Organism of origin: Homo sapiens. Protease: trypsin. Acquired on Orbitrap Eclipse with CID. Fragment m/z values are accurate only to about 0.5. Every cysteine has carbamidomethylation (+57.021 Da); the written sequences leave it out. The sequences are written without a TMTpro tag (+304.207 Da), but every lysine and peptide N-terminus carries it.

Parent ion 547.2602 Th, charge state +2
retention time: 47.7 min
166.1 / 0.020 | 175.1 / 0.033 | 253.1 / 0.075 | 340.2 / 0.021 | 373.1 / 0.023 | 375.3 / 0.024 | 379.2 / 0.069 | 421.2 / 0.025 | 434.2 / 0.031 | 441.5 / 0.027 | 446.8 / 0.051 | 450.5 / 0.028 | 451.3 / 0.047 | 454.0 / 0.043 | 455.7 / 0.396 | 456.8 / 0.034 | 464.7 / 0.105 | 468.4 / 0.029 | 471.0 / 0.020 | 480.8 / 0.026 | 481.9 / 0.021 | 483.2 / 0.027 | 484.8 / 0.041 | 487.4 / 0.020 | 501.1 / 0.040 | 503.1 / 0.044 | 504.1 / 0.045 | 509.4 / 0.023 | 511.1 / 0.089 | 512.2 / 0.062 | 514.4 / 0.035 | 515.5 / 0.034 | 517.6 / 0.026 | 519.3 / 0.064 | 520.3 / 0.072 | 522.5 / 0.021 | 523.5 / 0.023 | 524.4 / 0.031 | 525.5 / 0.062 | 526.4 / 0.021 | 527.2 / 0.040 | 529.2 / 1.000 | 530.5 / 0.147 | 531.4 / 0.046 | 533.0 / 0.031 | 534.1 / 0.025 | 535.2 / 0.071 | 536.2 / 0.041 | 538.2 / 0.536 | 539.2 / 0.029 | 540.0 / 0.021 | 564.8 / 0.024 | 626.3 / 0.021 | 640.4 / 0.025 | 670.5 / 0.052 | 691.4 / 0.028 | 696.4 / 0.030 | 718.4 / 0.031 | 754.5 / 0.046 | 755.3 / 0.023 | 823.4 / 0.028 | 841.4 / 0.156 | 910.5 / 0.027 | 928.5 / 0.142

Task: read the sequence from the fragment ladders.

The neutral mass of the precursor (m/z 547.2602, 2+) is 1092.506 Da.

y series read C-terminus first; origin at water plus a proton (19.018):
y1 166.1: +147.1 = F
y2 253.1: +87.0 = S
y3 340.2: +87.1 = S
y? 626.3: +286.1 = an unread stretch
The gap from the last y ion to the whole peptide (MH+) is 467.2, which corresponds to Y with the terminal +304.21

b series, reading in from the N-terminus, initial value a proton (1.007):
b1 468.4: +467.4 = Y with the terminal +304.21
b3 640.4: +172.0 = a gap, perhaps A + T, or D + G
b? 754.5: +114.1 = possibly N, or G + G
b? 841.4: +86.9 = S
b? 928.5: +87.1 = S
From: last b ion; to: whole peptide (MH+ - H2O); difference: 147.0 = F

What the steps support is Y<gap 172.0><gap 114.1>SSF; they leave the rest open.

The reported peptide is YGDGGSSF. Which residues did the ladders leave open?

The gap of 172.0 is GD, calculated 172.048.
The gap of 114.1 is GG, calculated 114.043.
The peptide's calculated mass is 1092.505 Da.

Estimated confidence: very strong
Identified fragments:
* 166.1 = y1
* 253.1 = y2
* 340.2 = y3
* 626.3 = y7
* 468.4 = b1
* 640.4 = b3
* 754.5 = b5
* 841.4 = b6
* 928.5 = b7
* 379.2 = y4-H2O
* 823.4 = b6-H2O
* 910.5 = b7-H2O
* 538.2 = parent-H2O^2
* 755.3 = b5 isotope